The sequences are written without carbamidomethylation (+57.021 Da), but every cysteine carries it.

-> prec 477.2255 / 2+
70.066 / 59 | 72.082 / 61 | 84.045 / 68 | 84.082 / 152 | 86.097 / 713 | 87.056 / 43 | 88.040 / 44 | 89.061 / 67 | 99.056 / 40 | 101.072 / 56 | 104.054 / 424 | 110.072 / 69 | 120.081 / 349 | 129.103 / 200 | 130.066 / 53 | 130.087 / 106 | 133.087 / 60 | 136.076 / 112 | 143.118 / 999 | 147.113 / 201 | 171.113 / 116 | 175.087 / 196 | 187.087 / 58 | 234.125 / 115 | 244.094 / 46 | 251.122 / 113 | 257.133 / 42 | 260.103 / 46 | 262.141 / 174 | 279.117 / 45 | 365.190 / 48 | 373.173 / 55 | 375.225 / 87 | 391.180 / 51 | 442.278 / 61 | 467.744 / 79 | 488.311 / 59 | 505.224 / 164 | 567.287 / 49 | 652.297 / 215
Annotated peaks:
mz,ion
147.11,y1 +K
262.14,y2 +D
391.18,y3 +E
505.22,y4 +N
652.30,y5 +F
171.11,b2 +GL
129.10,y1-H2O
130.09,y1-NH3
373.17,y3-H2O
143.12,a2
244.09,int(NE)
251.12,int(MF-CO)
279.12,int(MF)
84.05,imm. E-H2O
84.08,imm. K-NH3
86.10,imm. L/I
87.06,imm. N
88.04,imm. D
104.05,imm. M
120.08,imm. F
Peptide: GLMFNEDK - almost certain
Modified residues: none
Chemical formula: C41H64N10O14S
Theoretical neutral mass: 952.4324 Da
Precursor error: +4.2 ppm
Backbone bonds with an ion: 6 of 7
Source protein: Chaperone protein DnaK (dnaK, P55994)
Location: 74-81
Taxon: Helicobacter pylori
Neutral mass: 952.436 Da
Peptide ends: one end was not made by the enzyme

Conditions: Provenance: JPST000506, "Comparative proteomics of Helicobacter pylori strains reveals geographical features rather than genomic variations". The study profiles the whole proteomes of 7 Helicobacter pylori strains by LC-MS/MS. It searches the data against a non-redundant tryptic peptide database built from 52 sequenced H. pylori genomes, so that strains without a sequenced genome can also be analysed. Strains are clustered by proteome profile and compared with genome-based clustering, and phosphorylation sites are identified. Sample conditions: organism: Helicobacter pylori. Proteolytic enzyme: trypsin.